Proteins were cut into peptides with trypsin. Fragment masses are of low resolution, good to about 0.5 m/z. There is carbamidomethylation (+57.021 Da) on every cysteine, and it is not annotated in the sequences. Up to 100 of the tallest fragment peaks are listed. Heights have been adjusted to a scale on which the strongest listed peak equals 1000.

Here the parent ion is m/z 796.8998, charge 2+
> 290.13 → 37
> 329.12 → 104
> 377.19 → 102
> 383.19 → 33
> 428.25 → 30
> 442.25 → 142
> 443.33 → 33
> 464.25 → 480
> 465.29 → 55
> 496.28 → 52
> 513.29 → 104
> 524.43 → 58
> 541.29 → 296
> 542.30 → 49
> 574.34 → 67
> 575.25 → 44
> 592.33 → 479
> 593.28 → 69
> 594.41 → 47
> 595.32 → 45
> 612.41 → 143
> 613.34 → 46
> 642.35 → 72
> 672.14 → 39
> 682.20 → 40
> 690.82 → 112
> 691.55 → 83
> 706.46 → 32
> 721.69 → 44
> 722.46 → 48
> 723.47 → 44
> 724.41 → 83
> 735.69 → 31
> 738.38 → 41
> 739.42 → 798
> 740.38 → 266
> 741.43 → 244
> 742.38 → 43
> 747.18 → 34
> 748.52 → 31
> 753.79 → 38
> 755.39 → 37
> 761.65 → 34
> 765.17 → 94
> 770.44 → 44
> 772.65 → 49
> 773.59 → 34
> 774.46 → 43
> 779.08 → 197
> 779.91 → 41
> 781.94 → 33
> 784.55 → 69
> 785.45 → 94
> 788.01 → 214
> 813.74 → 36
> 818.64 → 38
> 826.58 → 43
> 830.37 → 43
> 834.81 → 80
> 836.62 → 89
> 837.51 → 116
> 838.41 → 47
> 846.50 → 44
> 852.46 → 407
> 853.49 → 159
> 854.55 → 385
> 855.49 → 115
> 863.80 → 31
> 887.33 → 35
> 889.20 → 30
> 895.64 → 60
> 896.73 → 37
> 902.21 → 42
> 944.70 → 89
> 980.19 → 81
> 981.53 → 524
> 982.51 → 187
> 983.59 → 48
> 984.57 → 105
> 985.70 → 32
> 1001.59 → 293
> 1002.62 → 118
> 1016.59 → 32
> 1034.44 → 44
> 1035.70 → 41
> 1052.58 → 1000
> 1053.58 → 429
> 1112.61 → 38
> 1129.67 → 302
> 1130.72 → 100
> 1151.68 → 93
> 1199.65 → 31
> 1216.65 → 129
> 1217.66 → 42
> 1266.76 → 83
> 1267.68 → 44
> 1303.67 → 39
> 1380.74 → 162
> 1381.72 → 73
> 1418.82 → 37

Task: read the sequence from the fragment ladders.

With a charge of 2+, the precursor at m/z 796.8998 amounts to 1591.785 Da as a neutral molecule.

Reading from the C-terminal end, the y series starts at water plus a proton (19.018):
y2 290.13: +271.11 = a gap that could be D + R
y3 377.19: +87.06 = S
y4 464.25: +87.06 = S
y5 592.33: +128.08 = K/Q
y6 739.42: +147.09 = F
y7 852.46: +113.04 = L/I
y8 981.53: +129.07 = E
y9 1052.58: +71.05 = A
y10 1151.68: +99.10 = V
y11 1266.76: +115.08 = D
y12 1380.74: +113.98 = N
What remains between the final y ion and the whole peptide (MH+)? 212.05 = a gap that could be D + P, or L/I + V

Starting from a proton (1.007), the b series reads from the N-terminus:
b? 442.25: +441.24 = unidentified residues
b? 541.29: +99.04 = V
b? 612.41: +71.12 = A
b? 854.55: +242.14 = a gap that could be E + L/I, or K/Q + N
b? 1001.59: +147.04 = F
b? 1129.67: +128.08 = K/Q
b? 1216.65: +86.98 = S
b? 1303.67: +87.02 = S
b? 1418.82: +115.15 = D
From the last b ion to the whole peptide (MH+, less water): 155.96 = R

Partial sequence: (212.05 Da)NDVAELF(K/Q)SSDR. Leu and Ile weigh the same, so both are written L.

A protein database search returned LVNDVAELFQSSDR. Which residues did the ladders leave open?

212.05: LV, 212.152 by calculation
Peptide mass: 1591.784 Da (calculated).

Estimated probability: 0.99
Ion assignments: 290.13 (y2+); 377.19 (y3+); 442.25 (b4+); 443.33 (b4+ isotope); 464.25 (y4+); 465.29 (y4+ isotope); 513.29 (a5+); 524.43 (b5-NH3+); 541.29 (b5+); 542.30 (b5+ isotope); 574.34 (y5-H2O+); 592.33 (y5+); 593.28 (y5+ isotope); 612.41 (b6+); 613.34 (b6+ isotope); 690.82 (y12++); 722.46 (y6-NH3+); 724.41 (b7-NH3+); 739.42 (y6+); 740.38 (y6+ isotope); 788.01 (precursor-H2O++); 837.51 (b8-NH3+); 838.41 (b8-NH3+ isotope); 852.46 (y7+); 853.49 (y7+ isotope); 854.55 (b8+); 855.49 (b8+ isotope); 981.53 (y8+); 982.51 (y8+ isotope); 984.57 (b9-NH3+); 985.70 (b9-NH3+ isotope); 1001.59 (b9+); 1002.62 (b9+ isotope); 1052.58 (y9+); 1053.58 (y9+ isotope); 1112.61 (b10-NH3+); 1129.67 (b10+); 1130.72 (b10+ isotope); 1151.68 (y10+); 1199.65 (b11-NH3+); 1216.65 (b11+); 1217.66 (b11+ isotope); 1266.76 (y11+); 1267.68 (y11+ isotope); 1303.67 (b12+); 1380.74 (y12+); 1381.72 (y12+ isotope); 1418.82 (b13+)